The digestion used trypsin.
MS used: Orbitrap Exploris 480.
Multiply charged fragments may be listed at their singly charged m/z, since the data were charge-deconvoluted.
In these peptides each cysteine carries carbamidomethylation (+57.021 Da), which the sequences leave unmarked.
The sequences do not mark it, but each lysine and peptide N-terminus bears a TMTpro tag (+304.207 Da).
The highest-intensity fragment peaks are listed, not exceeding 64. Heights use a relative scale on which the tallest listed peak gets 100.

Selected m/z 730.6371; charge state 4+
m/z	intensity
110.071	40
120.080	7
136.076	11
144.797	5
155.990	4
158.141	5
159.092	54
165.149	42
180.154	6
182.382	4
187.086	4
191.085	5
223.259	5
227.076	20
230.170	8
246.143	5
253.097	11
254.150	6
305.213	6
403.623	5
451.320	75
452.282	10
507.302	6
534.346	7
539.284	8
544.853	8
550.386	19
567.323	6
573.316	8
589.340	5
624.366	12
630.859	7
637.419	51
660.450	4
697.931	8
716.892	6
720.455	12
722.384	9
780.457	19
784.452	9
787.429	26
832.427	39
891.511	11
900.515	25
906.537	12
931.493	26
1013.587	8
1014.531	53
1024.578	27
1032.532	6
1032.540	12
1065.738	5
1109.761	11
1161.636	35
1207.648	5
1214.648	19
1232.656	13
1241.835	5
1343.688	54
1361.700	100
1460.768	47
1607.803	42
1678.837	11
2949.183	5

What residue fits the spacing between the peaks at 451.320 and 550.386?
Subtraction gives 99.066, which matches the residue mass of valine (V) (99.068).

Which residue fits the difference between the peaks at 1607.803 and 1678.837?
Gap: 71.034 | Match: alanine (A) | Residue mass: 71.037

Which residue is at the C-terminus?
Lysine, symbol K.

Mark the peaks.
110.071 = immonium H | 120.080 = immonium F | 159.092 = immonium W | 305.213 = whole tag | 451.320 = y1 | 452.282 = b1 | 550.386 = y2 | 573.316 = b7++ | 589.340 = b2 | 637.419 = y3 | 720.455 = y4-CH4SO | 784.452 = y4 | 832.427 = b4 | 906.537 = y5-CH4SO | 931.493 = b5 | 1014.531 = b6-H2O | 1032.540 = b6 | 1214.648 = b8-H2O | 1232.656 = b8 | 1343.688 = b9-H2O | 1361.700 = b9 | 1460.768 = b10 | 1607.803 = b11 | 1678.837 = b12

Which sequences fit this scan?
FHQDVTLSEVM[Oxidation]ALSAWM[Oxidation]SVK
Estimated confidence: very strong